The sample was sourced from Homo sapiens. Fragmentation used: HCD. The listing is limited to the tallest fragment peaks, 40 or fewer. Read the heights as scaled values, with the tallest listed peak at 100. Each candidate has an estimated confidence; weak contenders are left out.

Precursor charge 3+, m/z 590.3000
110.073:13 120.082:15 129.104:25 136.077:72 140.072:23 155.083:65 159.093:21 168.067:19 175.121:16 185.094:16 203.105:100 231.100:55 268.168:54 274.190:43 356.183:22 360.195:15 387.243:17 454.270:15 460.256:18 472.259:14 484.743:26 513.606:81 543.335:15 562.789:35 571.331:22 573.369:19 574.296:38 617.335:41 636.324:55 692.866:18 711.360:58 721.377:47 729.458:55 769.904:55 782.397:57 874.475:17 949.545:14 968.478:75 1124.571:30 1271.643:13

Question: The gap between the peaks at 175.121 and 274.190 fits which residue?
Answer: The observed gap, 99.069, agrees with the residue mass of valine (V), 99.068.

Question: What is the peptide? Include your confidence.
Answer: TEPGLFGVWAHNGEVR (99%)

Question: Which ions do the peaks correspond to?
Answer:
203.105: a2
513.606: y14 3+
968.478: y8
155.083: internal PG
711.360: y6
782.397: y7
636.324: y11 2+
231.100: b2
769.904: y14 2+
268.168: internal PGL
721.377: y13 2+
274.190: y2
574.296: y5
562.789: y10 2+
1124.571: y10
484.743: y8 2+
356.183: y6 2+
571.331: internal PGLFGV
159.093: imm W
460.256: y4
692.866: y12 2+
175.121: y1
120.082: imm F
472.259: internal PGLFG
1271.643: y11
110.073: imm H